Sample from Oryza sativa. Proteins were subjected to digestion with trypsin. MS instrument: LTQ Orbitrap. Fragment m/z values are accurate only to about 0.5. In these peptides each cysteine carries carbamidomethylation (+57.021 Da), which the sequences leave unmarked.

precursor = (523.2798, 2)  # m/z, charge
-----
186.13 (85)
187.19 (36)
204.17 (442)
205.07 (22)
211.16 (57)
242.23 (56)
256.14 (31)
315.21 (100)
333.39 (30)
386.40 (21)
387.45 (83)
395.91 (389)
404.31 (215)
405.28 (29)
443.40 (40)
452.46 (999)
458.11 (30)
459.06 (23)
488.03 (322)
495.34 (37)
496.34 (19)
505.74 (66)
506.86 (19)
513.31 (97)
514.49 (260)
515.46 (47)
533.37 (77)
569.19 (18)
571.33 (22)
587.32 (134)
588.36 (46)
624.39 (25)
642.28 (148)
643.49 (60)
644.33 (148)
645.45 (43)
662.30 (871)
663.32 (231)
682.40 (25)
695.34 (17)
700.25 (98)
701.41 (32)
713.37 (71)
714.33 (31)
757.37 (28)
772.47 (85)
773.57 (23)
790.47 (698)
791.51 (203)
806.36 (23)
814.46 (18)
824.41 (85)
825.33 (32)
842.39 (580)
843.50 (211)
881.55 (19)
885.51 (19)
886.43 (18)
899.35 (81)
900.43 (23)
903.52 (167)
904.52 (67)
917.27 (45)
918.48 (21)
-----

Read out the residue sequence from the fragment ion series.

The precursor sits at m/z 523.2798 with charge 2+, so the neutral mass is 1044.545 Da.

y-ion ladder, read starting at the C-terminus, from H2O plus a proton (19.018):
y2 204.17: +185.15 = a gap consistent with A + N, or G + K/Q
y3 333.39: +129.22 = E
y4 404.31: +70.92 = A
y5 533.37: +129.06 = E
y6 662.30: +128.93 = E
y7 790.47: +128.17 = K/Q
y8 903.52: +113.05 = L/I
From the final y ion to the full peptide (MH+): 142.03 = perhaps A + A

b ladder (N-terminus first), start = proton (1.007):
b? 256.14: +255.13 = a gap consistent with R + V
b? 513.31: +257.17 = a gap consistent with A + W, or C(+57.02) + P, or E + K/Q, or R + T
b? 642.28: +128.97 = E
b? 713.37: +71.09 = A
b? 842.39: +129.02 = E
b? 899.35: +56.96 = G
Delta (MH+ - H2O - last b): 128.19 = K/Q

From these steps alone: <gap 142.03>L(K/Q)EEAEG(K/Q). Any L could be I.

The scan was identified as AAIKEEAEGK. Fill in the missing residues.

142.03 = AA (calculated 142.074)
The peptide's calculated mass is 1044.545 Da.

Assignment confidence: secure, 99%
Assigned peaks: y2 = 204.17; y3 = 333.39; y4 = 404.31; y5 = 533.37; y6 = 662.30; y7 = 790.47; y7^2 = 395.91; y8 = 903.52; y8^2 = 452.46; y9^2 = 488.03; b3 = 256.14; b5 = 513.31; b6 = 642.28; b7 = 713.37; b8 = 842.39; b9 = 899.35; y2-H2O = 186.13; y3-H2O = 315.21; y6-H2O = 644.33; y7-H2O = 772.47; y8-H2O = 885.51; b5-H2O = 495.34; b6-H2O = 624.39; b7-H2O = 695.34; b8-H2O = 824.41; parent-H2O^2 = 514.49; y4+i = 405.28; y6-H2O+i = 645.45; y6+i = 663.32; b7+i = 714.33; y7-H2O+i = 773.57; y7+i = 791.51; b8+i = 843.50; b9+i = 900.43; y8+i = 904.52